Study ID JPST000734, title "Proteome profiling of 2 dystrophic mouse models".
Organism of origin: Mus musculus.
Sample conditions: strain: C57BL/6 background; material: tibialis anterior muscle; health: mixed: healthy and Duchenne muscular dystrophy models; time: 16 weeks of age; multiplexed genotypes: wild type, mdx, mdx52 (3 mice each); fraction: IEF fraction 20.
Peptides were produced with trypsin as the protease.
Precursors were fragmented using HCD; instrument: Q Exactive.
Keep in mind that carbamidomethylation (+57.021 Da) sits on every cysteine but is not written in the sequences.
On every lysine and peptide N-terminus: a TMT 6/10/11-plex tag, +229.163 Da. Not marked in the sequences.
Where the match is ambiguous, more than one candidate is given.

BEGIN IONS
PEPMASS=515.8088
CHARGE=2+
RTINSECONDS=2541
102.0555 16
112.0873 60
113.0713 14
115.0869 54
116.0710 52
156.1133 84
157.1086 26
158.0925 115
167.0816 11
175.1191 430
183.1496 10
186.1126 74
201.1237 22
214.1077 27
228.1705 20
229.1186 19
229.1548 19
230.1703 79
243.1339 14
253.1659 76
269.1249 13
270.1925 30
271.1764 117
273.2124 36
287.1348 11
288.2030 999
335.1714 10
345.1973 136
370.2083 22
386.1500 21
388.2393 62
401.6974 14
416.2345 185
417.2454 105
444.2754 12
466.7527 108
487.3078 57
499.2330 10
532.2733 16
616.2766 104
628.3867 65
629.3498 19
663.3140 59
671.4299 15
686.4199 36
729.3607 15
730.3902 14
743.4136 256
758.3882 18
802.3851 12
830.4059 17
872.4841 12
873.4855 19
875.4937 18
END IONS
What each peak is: [(175.1191, "y1"), (288.2030, "y2"), (686.4199, "y6"), (345.1973, "b1"), (416.2345, "b2"), (628.3867, "b4"), (743.4136, "b5"), (157.1086, "y1-18"), (158.0925, "y1-17"), (270.1925, "y2-18"), (271.1764, "y2-17"), (388.2393, "a2"), (487.3078, "a3"), (201.1237, "LD-28 internal"), (229.1186, "LD internal"), (112.0873, "immonium R-17"), (230.1703, "tag ion")]
Best match: DAVLDLR, probability 0.85
PTMs: only the fixed ones
Chemical formula: C42[13C]4H80N11[15N]O14
Calculated monoisotopic mass: 1029.6021 Da
Error: +0.9 ppm
Cleavages seen: 5 of 6
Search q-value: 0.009
Taxon: Mus musculus
Precursor neutral mass: 1029.603 Da
Order not fixed by the main ion series: V3-L4